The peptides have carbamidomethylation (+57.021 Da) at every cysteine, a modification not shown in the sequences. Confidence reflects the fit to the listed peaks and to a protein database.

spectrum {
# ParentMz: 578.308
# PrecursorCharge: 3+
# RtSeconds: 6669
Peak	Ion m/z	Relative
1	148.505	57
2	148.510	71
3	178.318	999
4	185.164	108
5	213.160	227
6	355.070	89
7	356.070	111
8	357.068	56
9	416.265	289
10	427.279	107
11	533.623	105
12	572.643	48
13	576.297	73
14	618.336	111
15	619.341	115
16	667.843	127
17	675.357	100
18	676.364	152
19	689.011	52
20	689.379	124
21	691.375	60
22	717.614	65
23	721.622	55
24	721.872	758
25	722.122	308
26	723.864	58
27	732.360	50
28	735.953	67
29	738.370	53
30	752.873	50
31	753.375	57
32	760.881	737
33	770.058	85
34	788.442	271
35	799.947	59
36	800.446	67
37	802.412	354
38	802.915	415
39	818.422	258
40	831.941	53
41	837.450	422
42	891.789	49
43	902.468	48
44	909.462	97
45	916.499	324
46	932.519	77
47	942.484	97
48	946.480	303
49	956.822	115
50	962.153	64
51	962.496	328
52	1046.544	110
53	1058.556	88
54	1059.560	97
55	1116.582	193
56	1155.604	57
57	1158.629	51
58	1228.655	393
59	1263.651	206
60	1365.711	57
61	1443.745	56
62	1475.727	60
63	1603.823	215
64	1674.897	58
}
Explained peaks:
y6+ 691.375
y8+ 932.519
y11++ 667.843
y12++ 760.881
z5+ 618.336
z6+ 675.357
z7+ 788.442
z8+ 916.499
z10+ 1158.629
z12++ 752.873
b2+ 213.160
c3+ 416.265
c4+ 576.297
c5+ 689.379
c6+ 818.422
c7+ 946.480
c8+ 1059.560
c9+ 1116.582
c10+ 1263.651
c12+ 1475.727
c13+ 1603.823
c13++ 802.412
z5+H+ 619.341
z6+H+ 676.364
z9+H+ 1046.544
c8-H+ 1058.556
a2+ 185.164
z12++ isotope 753.375
c13++ isotope 802.915
What it could be:
* IVWCLEQLGFDPKK (0.99)
Calculated mass: 1731.9018 Da | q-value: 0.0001 | Measured neutral mass: 1731.902 Da | Order not shown by the fragments: I1-V2, D11-P12

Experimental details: Conditions of this sample: organism: Homo sapiens; method: Orbitrap Fusion Lumos, trypsin digest, EThcD. Peptides were produced with trypsin as the protease. Which fragmentation method? EThcD.